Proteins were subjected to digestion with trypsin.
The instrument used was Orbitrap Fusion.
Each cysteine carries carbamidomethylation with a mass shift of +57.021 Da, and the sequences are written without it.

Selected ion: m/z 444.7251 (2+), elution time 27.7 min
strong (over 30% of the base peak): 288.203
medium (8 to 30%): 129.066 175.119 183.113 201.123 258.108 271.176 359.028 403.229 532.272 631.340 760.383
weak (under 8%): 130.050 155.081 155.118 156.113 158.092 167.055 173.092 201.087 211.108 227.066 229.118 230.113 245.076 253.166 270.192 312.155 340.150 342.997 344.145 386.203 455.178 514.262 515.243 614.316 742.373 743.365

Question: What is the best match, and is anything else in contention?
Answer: GAEVEDLR (confidence 99%)

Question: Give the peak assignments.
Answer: 129.066 [b2]; 158.092 [y1-NH3]; 173.092 [int(AE-CO)]; 175.119 [y1]; 201.087 [int(AE)]; 201.123 [int(EV-CO)]; 211.108 [int(EV-H2O)]; 227.066 [int(ED-H2O)]; 229.118 [int(EV)]; 230.113 [a3]; 245.076 [int(ED)]; 258.108 [b3]; 270.192 [y2-H2O]; 271.176 [y2-NH3]; 288.203 [y2]; 344.145 [int(VED)]; 386.203 [y3-NH3]; 403.229 [y3]; 514.262 [y4-H2O]; 515.243 [y4-NH3]; 532.272 [y4]; 614.316 [y5-NH3]; 631.340 [y5]; 742.373 [y6-H2O]; 760.383 [y6]

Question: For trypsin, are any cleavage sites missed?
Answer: Missed sites: 0.

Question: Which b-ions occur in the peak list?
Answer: b2 and b3.

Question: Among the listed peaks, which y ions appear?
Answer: y1, y2, y3, y4, y5 and y6.